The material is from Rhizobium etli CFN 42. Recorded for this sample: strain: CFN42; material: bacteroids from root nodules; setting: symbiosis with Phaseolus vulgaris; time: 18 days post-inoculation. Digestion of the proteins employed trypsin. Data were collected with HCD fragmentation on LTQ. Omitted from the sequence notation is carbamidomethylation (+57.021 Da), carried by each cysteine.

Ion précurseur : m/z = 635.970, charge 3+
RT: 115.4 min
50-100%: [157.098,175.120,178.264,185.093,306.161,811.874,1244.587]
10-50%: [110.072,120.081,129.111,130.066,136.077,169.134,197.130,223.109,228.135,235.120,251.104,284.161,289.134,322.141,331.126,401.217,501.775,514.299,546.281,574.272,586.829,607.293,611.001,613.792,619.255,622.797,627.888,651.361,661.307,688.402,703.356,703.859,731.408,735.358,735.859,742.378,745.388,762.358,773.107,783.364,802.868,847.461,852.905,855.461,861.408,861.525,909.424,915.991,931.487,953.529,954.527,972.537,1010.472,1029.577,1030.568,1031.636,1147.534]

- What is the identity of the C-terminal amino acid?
  It is arginine (R).

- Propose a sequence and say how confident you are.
  SPVGSSFPHTFTDQWGR (99%)

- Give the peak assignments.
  {"175.120": "y1", "546.281": "y4", "661.307": "y5", "762.358": "y6", "909.424": "y7", "1010.472": "y8", "1147.534": "y9", "574.272": "y9(2+)", "1244.587": "y10", "622.797": "y10(2+)", "783.364": "y13(2+)", "811.874": "y14(2+)", "861.408": "y15(2+)", "185.093": "b2", "284.161": "b3", "613.792": "y10-H2O(2+)", "802.868": "y14-H2O(2+)", "157.098": "a2", "169.134": "internal PV-CO", "197.130": "internal PV", "235.120": "internal PH", "322.141": "internal SSF", "110.072": "immonium H", "120.081": "immonium F"}

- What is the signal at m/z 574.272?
  The ion y9(2+) accounts for m/z 574.272: the last 9 residues (HTFTDQWGR), charge 2+.